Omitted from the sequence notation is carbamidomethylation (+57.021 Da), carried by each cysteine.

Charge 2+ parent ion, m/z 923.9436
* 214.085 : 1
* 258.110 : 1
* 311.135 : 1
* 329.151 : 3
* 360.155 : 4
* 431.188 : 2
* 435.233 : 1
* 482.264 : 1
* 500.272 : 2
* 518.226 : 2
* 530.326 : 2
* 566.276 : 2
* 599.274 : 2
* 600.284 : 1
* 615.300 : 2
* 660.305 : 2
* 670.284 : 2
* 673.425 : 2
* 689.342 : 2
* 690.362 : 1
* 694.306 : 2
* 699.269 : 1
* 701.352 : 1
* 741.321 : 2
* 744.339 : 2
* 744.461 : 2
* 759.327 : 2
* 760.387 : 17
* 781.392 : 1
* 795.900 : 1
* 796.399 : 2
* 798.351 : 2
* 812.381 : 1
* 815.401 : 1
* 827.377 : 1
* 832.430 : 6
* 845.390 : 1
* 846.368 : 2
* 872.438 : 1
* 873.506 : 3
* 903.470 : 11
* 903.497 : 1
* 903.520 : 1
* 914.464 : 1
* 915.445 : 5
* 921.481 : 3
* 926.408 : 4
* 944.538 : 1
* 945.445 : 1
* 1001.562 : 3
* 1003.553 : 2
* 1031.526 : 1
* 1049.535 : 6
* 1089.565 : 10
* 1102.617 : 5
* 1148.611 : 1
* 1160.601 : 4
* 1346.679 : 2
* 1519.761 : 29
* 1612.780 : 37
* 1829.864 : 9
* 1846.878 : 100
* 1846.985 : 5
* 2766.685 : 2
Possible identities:
1. SFPDDHVQLLEMPYR | 90%
Chemical formula: C83H123N21O25S
Precursor error: +0.4 ppm
Matched intensity: 53%
Bond coverage: 6 of 14
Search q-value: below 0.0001
Matched peaks:
* 1846.878 = precursor
* 1612.780 = y13
* 903.470 = y7-H2O
* 1049.535 = y8
* 915.445 = precursor-NH3++
* 926.408 = b8
* 360.155 = int. FPD
* 921.481 = y7
* 566.276 = y4
* 798.351 = b7
* 1148.611 = y9
* 435.233 = y3
* 699.269 = b6
* 1031.526 = y8-H2O

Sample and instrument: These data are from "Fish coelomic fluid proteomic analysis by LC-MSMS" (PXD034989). Proteolysis was carried out with trypsin. Tandem mass spectra were obtained on timsTOF Pro.